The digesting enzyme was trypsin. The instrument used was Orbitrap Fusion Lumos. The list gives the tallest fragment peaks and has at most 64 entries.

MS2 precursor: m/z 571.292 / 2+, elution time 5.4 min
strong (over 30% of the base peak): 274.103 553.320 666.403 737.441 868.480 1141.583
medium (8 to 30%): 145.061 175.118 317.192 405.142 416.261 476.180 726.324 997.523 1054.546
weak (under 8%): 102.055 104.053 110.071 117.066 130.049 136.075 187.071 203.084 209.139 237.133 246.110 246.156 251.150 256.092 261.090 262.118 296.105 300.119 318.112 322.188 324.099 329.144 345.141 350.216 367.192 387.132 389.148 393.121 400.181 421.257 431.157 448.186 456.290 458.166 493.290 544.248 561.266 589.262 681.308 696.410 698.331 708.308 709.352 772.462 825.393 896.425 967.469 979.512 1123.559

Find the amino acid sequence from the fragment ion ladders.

Precursor (2+) at m/z 571.292: neutral mass 1140.569 Da.

y series from the C-terminal end, starting value H2O + H+ (19.018):
y1 175.118: +156.100 = R
y2 246.156: +71.038 = A
y3 317.192: +71.036 = A
y4 416.261: +99.069 = V
y5 553.320: +137.059 = H
y6 666.403: +113.083 = L/I
y7 737.441: +71.038 = A
y8 868.480: +131.039 = M
y9 997.523: +129.043 = E
y10 1054.546: +57.023 = G
Delta (MH+ - last y): 87.03 = S

The b series is read from the N-terminus and starts from a proton (1.007):
b2 145.061: +144.054 = a gap consistent with G + S
b3 274.103: +129.042 = E
b4 405.142: +131.039 = M
b5 476.180: +71.038 = A
b6 589.262: +113.082 = L/I
b7 726.324: +137.062 = H
b8 825.393: +99.069 = V
b9 896.425: +71.032 = A
b10 967.469: +71.044 = A
MH+ less water exceeds the last b ion by 156.10, corresponding to R

The sequence assigned to this spectrum is SGEMALHVAAR, and its computed mass is 1140.571 Da. The masses do not tell L from I, so that choice is not read from the ladders.

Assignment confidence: 99%
Annotation: imm(E) = 102.055 | imm(M) = 104.053 | imm(H) = 110.071 | a2 = 117.066 | b2 = 145.061 | y1 = 175.118 | int(GE) = 187.071 | int(MA) = 203.084 | int(HV-CO) = 209.139 | int(HV) = 237.133 | a3 = 246.110 | y2 = 246.156 | int(LH) = 251.150 | b3-H2O = 256.092 | int(EM) = 261.090 | b3 = 274.103 | y3 = 317.192 | int(GEM) = 318.112 | int(ALH) = 322.188 | int(LHV) = 350.216 | b4-H2O = 387.132 | int(GEMA) = 389.148 | b4 = 405.142 | y4 = 416.261 | int(ALHV) = 421.257 | a5 = 448.186 | b5-H2O = 458.166 | b5 = 476.180 | y5 = 553.320 | a6 = 561.266 | b6 = 589.262 | y6 = 666.403 | a7 = 698.331 | b7-H2O = 708.308 | b7 = 726.324 | y7 = 737.441 | b8 = 825.393 | y8 = 868.480 | b9 = 896.425 | b10 = 967.469 | y9-H2O = 979.512 | y9 = 997.523 | y10 = 1054.546 | parent = 1141.583